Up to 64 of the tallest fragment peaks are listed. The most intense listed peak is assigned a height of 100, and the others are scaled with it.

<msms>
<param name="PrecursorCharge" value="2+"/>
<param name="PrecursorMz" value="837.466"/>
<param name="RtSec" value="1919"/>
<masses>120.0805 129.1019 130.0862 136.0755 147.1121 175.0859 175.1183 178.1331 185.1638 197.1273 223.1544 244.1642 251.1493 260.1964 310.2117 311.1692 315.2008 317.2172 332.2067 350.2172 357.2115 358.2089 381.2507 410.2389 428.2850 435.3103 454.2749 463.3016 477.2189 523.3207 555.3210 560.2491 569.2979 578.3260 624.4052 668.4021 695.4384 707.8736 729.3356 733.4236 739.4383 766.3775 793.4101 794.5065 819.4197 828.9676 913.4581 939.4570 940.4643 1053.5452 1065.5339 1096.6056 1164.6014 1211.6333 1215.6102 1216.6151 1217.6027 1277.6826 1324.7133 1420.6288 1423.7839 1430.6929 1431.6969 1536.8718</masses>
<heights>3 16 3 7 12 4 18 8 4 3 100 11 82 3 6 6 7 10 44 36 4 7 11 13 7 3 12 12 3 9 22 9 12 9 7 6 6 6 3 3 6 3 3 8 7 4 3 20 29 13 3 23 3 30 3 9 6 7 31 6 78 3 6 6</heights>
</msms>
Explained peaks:
| m/z | ion |
|---|---|
| 147.1121 | y1 +K |
| 260.1964 | y2 +L |
| 317.2172 | y3 +G |
| 454.2749 | y4 +H |
| 555.3210 | y5 +T |
| 668.4021 | y6 +I |
| 739.4383 | y7 +A |
| 1096.6056 | y11 |
| 1211.6333 | y12 +D |
| 1324.7133 | y13 +I |
| 1423.7839 | y14 +V |
| 1536.8718 | y15 +I |
| 251.1493 | b2 +HI |
| 350.2172 | b3 +V |
| 463.3016 | b4 +I |
| 578.3260 | b5 +D |
| 707.8736 | b14²⁺ |
| 129.1019 | y1-H2O |
| 130.0862 | y1-NH3 |
| 332.2067 | b3-H2O |
| 223.1544 | a2 |
Putative IDs:
* HIVIDGSNVAITHGLK - 0.99
Modifications: none
Explained intensity: 64%
Observed mass: 1672.917 Da
Order not fixed by the main ion series: G6-V9

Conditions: Biological source: Homo sapiens. Conditions of this sample: run type: fraction series; strain: HEK293; material: cells; dose: 1 mg peptide; fraction: 04. The digesting enzyme was trypsin. The technique used to fragment the peptides was HCD.